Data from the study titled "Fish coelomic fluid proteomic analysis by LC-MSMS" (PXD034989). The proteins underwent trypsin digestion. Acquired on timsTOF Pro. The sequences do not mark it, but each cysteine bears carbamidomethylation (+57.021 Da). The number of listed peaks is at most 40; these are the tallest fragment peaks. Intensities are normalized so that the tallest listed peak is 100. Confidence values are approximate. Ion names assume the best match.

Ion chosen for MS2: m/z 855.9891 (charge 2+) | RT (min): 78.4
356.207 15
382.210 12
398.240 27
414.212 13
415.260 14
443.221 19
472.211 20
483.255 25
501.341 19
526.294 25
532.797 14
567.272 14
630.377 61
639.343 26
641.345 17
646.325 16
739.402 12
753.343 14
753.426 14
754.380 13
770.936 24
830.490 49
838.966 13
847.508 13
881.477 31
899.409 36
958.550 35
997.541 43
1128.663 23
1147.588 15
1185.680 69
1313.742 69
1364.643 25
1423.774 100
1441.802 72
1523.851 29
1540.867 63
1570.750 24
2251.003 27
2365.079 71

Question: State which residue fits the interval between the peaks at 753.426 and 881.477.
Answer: The step is 128.051; glutamine (Q) has residue mass 128.059 and matches it.

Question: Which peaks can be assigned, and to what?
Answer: y4 (501.341), y5 (630.377), y7 (830.490), y8 (958.550), y10 (1128.663), y11 (1185.680), y12 (1313.742), y13 (1441.802), y14 (1540.867), y14^2 (770.936), b4 (398.240), b5 (526.294), b8 (753.426), b9 (881.477), y13-H2O (1423.774), y14-NH3 (1523.851)

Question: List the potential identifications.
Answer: AVVQQGGLQSIEQLIK
Confidence in the match: 0.99
Could also be: n/a

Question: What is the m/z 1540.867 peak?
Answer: m/z 1540.867 is due to y14, that is, the last 14 residues (VQQGGLQSIEQLIK), charge 1+.